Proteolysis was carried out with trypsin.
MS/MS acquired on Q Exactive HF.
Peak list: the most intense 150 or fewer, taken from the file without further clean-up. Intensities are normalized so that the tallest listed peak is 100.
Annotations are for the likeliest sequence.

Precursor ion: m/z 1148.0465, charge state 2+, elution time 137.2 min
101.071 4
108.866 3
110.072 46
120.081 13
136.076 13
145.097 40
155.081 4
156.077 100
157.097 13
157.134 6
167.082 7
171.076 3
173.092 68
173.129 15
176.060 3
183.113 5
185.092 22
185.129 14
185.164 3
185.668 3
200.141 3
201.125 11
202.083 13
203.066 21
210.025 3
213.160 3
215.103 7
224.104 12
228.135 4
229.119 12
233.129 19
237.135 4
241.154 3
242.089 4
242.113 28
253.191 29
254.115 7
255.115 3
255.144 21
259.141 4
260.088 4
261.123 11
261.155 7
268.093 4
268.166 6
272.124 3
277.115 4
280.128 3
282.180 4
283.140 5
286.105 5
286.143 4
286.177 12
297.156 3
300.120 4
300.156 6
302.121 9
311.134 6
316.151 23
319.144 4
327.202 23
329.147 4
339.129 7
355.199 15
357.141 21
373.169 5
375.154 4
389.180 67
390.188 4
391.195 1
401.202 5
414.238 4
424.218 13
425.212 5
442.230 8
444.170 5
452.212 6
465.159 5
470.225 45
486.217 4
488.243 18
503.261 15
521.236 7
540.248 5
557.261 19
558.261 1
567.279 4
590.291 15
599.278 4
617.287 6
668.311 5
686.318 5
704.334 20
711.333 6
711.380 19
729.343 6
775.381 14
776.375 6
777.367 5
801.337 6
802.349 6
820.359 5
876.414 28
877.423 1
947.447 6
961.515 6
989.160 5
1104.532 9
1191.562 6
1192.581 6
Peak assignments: 156.077 -> y1, 255.144 -> y2, 503.261 -> y4, 590.291 -> y5, 704.334 -> y6, 775.381 -> y7, 876.414 -> y8, 173.092 -> b2, 286.177 -> b3, 401.202 -> b4, 488.243 -> b5, 729.343 -> b8, 1104.532 -> b11, 1191.562 -> b12, 237.135 -> y2-H2O, 686.318 -> y6-H2O, 155.081 -> b2-H2O, 268.166 -> b3-H2O, 470.225 -> b5-H2O, 567.279 -> b6-H2O, 711.333 -> b8-H2O, 145.097 -> a2, 157.097 -> SP-CO internal, 157.134 -> AL-CO internal, 167.082 -> SP-H2O internal, 173.129 -> TV-CO internal, 183.113 -> TV-H2O internal, 185.092 -> SP internal, 185.129 -> AL internal, 201.125 -> TV internal, 202.083 -> NS internal, 203.066 -> DS internal, 224.104 -> PSG-H2O internal, 229.119 -> LD internal, 242.113 -> PSG internal, 254.115 -> SPS-H2O internal, 272.124 -> SPS internal, 286.143 -> GID internal, 300.120 -> DSP internal, 300.156 -> ALD internal, 316.151 -> LDS internal, 329.147 -> SPSG internal, 355.199 -> PSGI internal, 373.169 -> SGID internal, 465.159 -> DFSD internal, 110.072 -> H immonium, 120.081 -> F immonium, 877.423 -> y8 isotope
Possible sequences:
* TALDSPSGIDFSDITANSFTVH: high, 99%
PTMs: none | Chemical formula: C100H151N25O37 | Calculated monoisotopic mass: 2294.0703 Da | Intensity explained: 62% | Bond coverage: 14 of 21 | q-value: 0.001 | Observed mass: 2294.078 Da | Termini: one end was not made by the enzyme